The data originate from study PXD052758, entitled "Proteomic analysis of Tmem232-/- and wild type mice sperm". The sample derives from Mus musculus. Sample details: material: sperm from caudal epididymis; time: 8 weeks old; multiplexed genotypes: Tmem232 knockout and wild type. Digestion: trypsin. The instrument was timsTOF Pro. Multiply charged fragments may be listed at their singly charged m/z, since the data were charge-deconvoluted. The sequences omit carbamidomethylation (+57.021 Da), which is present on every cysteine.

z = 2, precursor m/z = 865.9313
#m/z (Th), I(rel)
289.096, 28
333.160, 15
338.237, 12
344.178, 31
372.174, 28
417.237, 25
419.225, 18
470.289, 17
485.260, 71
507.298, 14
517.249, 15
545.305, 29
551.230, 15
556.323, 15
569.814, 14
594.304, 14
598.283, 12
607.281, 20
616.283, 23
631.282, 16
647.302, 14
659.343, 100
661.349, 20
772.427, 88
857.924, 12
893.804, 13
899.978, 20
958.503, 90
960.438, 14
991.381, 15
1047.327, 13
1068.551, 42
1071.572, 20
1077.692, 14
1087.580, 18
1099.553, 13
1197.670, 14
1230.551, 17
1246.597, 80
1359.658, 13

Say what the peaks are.
289.096 internal CQ | 344.178 a3 | 372.174 b3 | 417.237 y3 | 485.260 b4 | 545.305 y4 | 659.343 y5 | 772.427 y6 | 958.503 y7 | 1068.551 y8-H2O | 1246.597 y9 | 1359.658 y10

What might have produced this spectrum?
[Acetyl]-SEILCQWLNQELR, probability 99%

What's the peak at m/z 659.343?
The annotation at m/z 659.343 is y5, which stands for the last 5 residues (NQELR), charge 1+.

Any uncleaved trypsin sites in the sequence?
None present.

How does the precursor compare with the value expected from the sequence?
Error in ppm: +1.3 (calculated m/z 865.9302).

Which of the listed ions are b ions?
b3 and b4.